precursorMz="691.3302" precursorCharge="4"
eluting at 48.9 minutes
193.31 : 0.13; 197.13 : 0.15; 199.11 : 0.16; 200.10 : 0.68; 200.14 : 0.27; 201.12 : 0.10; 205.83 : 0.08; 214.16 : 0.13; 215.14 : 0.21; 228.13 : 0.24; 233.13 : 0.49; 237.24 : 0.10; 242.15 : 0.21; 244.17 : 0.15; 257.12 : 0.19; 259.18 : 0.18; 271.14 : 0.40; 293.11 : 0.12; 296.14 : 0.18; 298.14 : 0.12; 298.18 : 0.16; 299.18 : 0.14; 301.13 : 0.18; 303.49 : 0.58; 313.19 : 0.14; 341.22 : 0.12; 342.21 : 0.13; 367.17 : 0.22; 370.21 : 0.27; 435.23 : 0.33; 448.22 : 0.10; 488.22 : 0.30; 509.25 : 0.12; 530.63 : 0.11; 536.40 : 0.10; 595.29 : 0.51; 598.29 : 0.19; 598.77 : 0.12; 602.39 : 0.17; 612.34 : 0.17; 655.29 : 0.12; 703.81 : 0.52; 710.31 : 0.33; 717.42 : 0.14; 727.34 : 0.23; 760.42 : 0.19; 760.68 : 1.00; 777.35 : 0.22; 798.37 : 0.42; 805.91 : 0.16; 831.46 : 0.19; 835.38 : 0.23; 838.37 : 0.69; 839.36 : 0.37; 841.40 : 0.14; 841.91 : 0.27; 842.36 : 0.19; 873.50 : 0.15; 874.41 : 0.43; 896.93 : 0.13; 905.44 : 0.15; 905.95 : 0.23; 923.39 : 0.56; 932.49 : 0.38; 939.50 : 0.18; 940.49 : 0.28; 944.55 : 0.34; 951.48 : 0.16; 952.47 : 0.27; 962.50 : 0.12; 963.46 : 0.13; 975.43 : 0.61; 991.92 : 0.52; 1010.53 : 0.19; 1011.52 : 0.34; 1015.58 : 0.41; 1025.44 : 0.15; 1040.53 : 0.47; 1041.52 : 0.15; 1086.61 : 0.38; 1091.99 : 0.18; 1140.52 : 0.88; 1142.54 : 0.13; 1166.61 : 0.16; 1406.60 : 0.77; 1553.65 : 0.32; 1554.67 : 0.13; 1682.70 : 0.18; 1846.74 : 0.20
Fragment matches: [(448.22, "y4"), (595.29, "y5"), (298.14, "y5²⁺"), (710.31, "y6"), (838.37, "y7"), (975.43, "y8"), (488.22, "y8²⁺"), (655.29, "y11²⁺"), (1406.60, "y12"), (703.81, "y12²⁺"), (777.35, "y13²⁺"), (1682.70, "y14"), (923.39, "y15²⁺"), (991.92, "y16²⁺"), (1091.99, "y18²⁺"), (1140.52, "y19²⁺"), (760.68, "y19³⁺"), (798.37, "y20³⁺"), (242.15, "b3"), (370.21, "b4"), (214.16, "a3"), (342.21, "a4"), (271.14, "internal-AAQ"), (298.18, "internal-PTV"), (313.19, "internal-AQI"), (435.23, "internal-PTVH"), (727.34, "internal-PTVHYE")]
Best match: VAAQIPTVHYEFPNGYHQDFGSER
Confidence: 99%
Error: +1.2 ppm | Bond coverage: 15 of 23 | Protein match: Brahma associated protein 55kD (Bap55, Q7K012) | Protein positions: 283-306 | Taxon: Drosophila melanogaster | Observed mass: 2761.292 Da | Order not shown by the fragments: V1-A3, T7-V8, N14-Y16, G21-R24

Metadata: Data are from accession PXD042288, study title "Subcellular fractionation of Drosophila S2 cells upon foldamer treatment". Species of origin: Drosophila melanogaster. Sample conditions: material: cultured cells; medium: Schneider's Drosophila medium; time: 48 h. Enzymatic digestion was performed using trypsin. Tandem mass spectra were obtained on Q Exactive HF by means of HCD fragmentation.